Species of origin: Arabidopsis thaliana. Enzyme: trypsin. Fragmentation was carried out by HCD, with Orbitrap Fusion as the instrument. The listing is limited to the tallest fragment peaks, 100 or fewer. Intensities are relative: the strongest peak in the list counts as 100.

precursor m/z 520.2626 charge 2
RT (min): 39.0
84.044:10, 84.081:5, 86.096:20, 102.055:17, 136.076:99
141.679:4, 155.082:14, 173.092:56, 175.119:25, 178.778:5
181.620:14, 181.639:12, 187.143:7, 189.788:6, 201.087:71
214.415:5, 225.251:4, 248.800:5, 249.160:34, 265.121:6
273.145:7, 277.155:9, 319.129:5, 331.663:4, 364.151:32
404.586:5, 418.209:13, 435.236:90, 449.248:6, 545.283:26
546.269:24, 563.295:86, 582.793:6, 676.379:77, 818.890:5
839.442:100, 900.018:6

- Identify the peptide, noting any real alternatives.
  AEYIQPYR
How sure: 99%

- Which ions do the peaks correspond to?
  * 839.442 = y_6
* 136.076 = imm. Y
* 435.236 = y_3
* 563.295 = y_4
* 676.379 = y_5
* 201.087 = b_2
* 173.092 = a_2
* 249.160 = int. YI-CO
* 364.151 = b_3
* 545.283 = y_4-H2O
* 175.119 = y_1
* 546.269 = y_4-NH3
* 86.096 = imm. L/I
* 102.055 = imm. E
* 418.209 = y_3-NH3
* 84.044 = imm. E-H2O
* 277.155 = int. YI